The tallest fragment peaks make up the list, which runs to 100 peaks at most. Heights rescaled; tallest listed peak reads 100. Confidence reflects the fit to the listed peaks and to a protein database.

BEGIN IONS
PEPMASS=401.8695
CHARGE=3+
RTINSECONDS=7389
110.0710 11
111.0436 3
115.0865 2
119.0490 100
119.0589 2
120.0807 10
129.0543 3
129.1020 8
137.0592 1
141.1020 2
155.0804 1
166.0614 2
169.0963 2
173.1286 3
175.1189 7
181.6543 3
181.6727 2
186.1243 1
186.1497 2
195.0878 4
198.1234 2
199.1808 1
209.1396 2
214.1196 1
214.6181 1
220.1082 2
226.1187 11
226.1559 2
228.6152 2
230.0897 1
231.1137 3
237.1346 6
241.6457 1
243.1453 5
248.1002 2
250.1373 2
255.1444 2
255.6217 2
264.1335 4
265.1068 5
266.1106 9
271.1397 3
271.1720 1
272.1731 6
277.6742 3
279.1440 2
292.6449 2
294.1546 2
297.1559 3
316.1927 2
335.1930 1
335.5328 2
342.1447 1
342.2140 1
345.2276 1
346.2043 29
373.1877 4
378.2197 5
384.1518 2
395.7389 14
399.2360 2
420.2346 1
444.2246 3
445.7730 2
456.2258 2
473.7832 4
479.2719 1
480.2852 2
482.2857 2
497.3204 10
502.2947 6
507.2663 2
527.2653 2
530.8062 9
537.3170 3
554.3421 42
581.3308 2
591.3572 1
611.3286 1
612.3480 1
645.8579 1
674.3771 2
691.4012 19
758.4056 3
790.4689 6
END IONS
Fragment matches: 110.0710 -> imm(H) | 120.0807 -> imm(F) | 175.1189 -> y1 | 241.6457 -> y4²⁺ | 297.1559 -> y5-H2O²⁺ | 345.2276 -> y3 | 420.2346 -> y7-H2O²⁺ | 482.2857 -> y4 | 611.3286 -> y5 | 758.4056 -> y6
Interpretation: NMTVFEHLGR
Posterior probability: 90%
Formula: C52H82N16O15S | Monoisotopic mass: 1202.5866 Da | Backbone bonds with an ion: 5 of 9 | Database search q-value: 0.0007 | Organism: Mycobacterium tuberculosis | Order not shown by the fragments: N1-V4, L8-G9
Probably co-isolated: APQFTGGGVVHGPKPR (4+, m/z 401.97): 169.0963 -> b2 | 272.1731 -> y2 | 444.2246 -> b4 | 497.3204 -> y4 | 554.3421 -> y5 | 691.4012 -> y6 | 790.4689 -> y7

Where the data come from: Derived from Mycobacterium tuberculosis H37Rv. The digest was prepared with trypsin. Spectrometer: Orbitrap Eclipse.